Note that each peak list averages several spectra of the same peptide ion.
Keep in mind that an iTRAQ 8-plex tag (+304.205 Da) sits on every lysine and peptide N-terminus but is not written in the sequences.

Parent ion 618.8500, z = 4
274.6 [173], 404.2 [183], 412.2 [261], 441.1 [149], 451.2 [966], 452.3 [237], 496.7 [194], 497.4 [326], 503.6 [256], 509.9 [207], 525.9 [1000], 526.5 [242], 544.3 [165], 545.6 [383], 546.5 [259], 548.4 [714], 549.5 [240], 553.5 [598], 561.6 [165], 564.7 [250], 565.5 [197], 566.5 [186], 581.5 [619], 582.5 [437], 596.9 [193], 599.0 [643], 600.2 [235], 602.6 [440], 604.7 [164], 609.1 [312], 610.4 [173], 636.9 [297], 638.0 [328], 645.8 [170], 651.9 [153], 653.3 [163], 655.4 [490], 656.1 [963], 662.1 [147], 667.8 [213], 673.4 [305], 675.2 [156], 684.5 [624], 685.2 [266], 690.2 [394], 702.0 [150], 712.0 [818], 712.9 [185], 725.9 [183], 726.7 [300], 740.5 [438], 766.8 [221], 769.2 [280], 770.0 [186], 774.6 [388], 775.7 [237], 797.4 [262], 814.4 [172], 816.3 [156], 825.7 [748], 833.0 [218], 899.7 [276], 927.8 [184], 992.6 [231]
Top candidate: AVAEEMGIGFLGIGFQPK, probability 99%
Modified residues: only the fixed ones; Intensity explained: 37%; Bonds covered: 10 of 17; Protein match: Glutamate--cysteine ligase, chloroplastic (GSH1, P46309); Species: Arabidopsis thaliana; Order not fixed by the main ion series: A1-E4, E5-G7, I13-G14, F15-Q16
Peak annotations: {"y1": 451.2, "y1 M+1": 452.3, "y7++": 525.9, "y2": 548.4, "y2 M+1": 549.5, "b10++": 655.4, "y9++": 656.1, "y10++": 684.5, "b11++": 712.0, "b12++": 740.5, "b14++": 825.7, "y14++": 899.7, "b7": 992.6}

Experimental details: Material from Arabidopsis thaliana was analysed. Fragmentation by CID. Fragment m/z values are accurate only to about 0.5.